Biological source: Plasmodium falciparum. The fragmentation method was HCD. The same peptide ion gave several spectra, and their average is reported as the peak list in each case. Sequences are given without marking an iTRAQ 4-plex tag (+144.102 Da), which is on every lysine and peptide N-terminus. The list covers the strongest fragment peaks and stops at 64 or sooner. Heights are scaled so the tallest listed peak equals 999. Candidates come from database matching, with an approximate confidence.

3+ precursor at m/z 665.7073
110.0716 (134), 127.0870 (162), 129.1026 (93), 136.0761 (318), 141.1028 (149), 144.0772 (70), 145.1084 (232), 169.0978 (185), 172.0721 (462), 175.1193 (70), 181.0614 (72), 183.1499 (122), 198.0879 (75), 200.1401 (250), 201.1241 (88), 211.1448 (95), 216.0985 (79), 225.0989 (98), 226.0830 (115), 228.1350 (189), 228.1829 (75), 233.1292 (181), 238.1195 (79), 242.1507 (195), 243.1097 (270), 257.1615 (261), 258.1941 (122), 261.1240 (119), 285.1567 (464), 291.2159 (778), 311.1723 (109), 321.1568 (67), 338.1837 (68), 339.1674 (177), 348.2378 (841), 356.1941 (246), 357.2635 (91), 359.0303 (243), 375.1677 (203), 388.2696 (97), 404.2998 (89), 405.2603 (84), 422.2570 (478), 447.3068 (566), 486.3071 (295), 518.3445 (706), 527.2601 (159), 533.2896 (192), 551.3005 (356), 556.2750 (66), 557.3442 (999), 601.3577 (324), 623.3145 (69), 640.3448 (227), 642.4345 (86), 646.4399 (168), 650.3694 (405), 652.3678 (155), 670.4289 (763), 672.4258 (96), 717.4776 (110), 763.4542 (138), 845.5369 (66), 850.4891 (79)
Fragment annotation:
- 291.2159: y1 +K
- 422.2570: y2 +M
- 551.3005: y3 +E
- 650.3694: y4 +V
- 763.4542: y5 +L
- 850.4891: y6 +S
- 533.2896: y8^2+ +NT
- 258.1941: b1 +L
- 357.2635: b2 +V
- 486.3071: b3 +E
- 557.3442: b4 +A
- 670.4289: b5 +L
- 642.4345: a5
- 375.1677: int. PYN
- 136.0761: immonium Y
- 145.1084: intact tag
Likeliest peptide: LVEALPYNTSLVEMK
ID confidence: firm, 99%
PTMs: only the fixed ones
Elemental formula: C85[13C]6H151N19[15N]2O26S
Calculated monoisotopic mass: 1994.1002 Da
Explained intensity: 38%